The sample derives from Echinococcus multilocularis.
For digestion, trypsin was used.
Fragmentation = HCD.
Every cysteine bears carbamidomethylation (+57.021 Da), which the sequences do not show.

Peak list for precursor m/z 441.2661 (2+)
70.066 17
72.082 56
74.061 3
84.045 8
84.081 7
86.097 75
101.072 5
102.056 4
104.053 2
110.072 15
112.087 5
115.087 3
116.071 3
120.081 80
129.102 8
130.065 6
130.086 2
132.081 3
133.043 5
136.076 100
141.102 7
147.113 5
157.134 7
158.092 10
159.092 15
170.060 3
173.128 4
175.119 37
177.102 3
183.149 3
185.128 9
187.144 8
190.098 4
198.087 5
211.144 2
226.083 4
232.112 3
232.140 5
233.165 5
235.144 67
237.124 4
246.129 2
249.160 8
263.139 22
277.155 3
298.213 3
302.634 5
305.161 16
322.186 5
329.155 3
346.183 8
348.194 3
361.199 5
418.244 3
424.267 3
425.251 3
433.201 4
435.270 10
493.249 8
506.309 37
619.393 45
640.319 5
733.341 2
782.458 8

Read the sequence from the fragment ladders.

The neutral mass of the precursor (m/z 441.2661, 2+) is 880.518 Da.

y series, C-terminal end first, starting from the mass of water plus a proton (19.018):
y1 175.119: +156.101 = R
y2 322.186: +147.067 = F
y3 435.270: +113.084 = L/I
y4 506.309: +71.039 = A
y5 619.393: +113.084 = L/I
y6 782.458: +163.065 = Y
What remains between the final y ion and the whole peptide (MH+)? 99.07 = V

It matches VYIAIFR, which is 880.517 Da by calculation. Caveat: nothing in these steps tells L from I.

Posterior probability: 99%
Fragment ions: 136.08 is imm(Y); 120.08 is imm(F); 86.10 is imm(L/I); 235.14 is a2; 72.08 is imm(V); 619.39 is y5; 506.31 is y4; 175.12 is y1; 263.14 is b2; 305.16 is y2-NH3; 158.09 is y1-NH3; 435.27 is y3; 185.13 is int. IA; 249.16 is int. YI-CO; 782.46 is y6; 157.13 is int. IA-CO; 322.19 is y2; 112.09 is imm(R-NH3); 277.16 is int. YI; 348.19 is int. YIA; 418.24 is y3-NH3; 298.21 is int. IAI